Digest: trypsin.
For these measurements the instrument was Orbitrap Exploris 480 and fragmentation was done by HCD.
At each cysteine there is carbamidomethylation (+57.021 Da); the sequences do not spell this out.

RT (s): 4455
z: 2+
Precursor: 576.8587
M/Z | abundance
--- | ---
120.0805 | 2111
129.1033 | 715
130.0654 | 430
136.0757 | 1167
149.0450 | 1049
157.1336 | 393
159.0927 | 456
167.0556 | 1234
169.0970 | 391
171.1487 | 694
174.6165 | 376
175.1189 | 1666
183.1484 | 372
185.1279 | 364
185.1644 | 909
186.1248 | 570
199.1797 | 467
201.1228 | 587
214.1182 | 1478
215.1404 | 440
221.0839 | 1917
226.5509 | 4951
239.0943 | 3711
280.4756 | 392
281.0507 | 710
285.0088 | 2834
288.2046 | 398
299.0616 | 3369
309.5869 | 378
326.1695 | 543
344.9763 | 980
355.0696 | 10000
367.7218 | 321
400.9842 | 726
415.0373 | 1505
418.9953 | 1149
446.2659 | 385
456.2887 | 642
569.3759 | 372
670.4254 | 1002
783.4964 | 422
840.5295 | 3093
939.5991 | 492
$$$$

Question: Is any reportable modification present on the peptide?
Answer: No.

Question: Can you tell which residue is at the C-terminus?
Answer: Arginine [R].

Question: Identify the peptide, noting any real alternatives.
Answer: GGVVGLTLPLAR
Match probability: 99%

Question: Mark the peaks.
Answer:
ion	m/z
y8	840.5295
y1	175.1189
b3	214.1182
y6	670.4254
y4	456.2887
a3	186.1248
y9	939.5991
y5	569.3759

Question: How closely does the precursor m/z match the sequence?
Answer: Calc. m/z 576.8586, error +0.2 ppm.

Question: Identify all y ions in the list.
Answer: y1, y4, y5, y6, y8 and y9.

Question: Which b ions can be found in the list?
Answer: b3.

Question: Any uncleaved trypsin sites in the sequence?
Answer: Zero.